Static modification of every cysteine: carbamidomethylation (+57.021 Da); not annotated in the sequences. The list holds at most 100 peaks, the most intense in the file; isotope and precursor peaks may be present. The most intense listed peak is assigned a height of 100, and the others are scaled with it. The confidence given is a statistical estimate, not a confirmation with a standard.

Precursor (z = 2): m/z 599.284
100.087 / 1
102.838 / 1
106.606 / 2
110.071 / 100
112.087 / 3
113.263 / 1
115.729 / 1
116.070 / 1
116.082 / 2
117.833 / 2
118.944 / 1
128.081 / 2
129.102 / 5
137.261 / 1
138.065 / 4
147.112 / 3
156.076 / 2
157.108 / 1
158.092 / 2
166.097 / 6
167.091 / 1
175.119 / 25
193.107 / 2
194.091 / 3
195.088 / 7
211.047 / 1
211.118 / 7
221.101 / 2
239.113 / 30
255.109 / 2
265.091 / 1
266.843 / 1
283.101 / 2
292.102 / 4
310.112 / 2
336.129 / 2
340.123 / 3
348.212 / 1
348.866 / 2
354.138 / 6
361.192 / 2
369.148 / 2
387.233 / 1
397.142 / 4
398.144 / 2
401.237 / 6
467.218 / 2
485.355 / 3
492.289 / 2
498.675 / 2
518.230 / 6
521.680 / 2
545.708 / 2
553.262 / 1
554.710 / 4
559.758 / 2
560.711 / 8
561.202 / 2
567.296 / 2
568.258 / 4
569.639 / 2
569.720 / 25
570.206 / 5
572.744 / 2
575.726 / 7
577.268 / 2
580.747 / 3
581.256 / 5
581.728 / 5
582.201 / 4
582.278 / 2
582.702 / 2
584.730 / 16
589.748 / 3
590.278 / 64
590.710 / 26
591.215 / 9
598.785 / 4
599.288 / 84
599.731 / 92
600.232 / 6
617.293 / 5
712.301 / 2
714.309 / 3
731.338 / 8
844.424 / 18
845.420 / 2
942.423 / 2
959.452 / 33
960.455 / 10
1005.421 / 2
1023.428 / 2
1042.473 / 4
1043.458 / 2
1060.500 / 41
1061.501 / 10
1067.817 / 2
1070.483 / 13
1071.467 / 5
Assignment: HTDLNVNNDR
Reliability: 99%
PTMs: none | Chemical formula: C47H76N18O19 | Calculated mass: 1196.5534 Da | Bonds covered: 7 of 9 | Protein match: RRM domain-containing protein (Mp_7g10030, A0AAF6BXY9) | Residues: 330-339
Fragment ions: 110.071 is imm H; 112.087 is imm R-17; 157.108 is y1-18; 158.092 is y1-17; 175.119 is y1; 211.118 is a2; 221.101 is b2-18; 239.113 is b2; 336.129 is b3-18; 354.138 is b3; 467.218 is b4; 518.230 is y4; 581.256 is b5; 590.278 is prec-18^2; 617.293 is y5; 714.309 is y6-17; 731.338 is y6; 844.424 is y7; 845.420 is y7 iso1; 942.423 is y8-17; 959.452 is y8; 960.455 is y8 iso1; 1005.421 is b9-18; 1023.428 is b9; 1042.473 is y9-18; 1043.458 is y9-17; 1060.500 is y9; 1061.501 is y9 iso1

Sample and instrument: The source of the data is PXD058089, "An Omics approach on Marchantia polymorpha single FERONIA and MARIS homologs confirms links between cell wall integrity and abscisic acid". The biological source of the sample is Marchantia polymorpha. Protein cleavage by trypsin. Measured on Q Exactive Plus (HCD).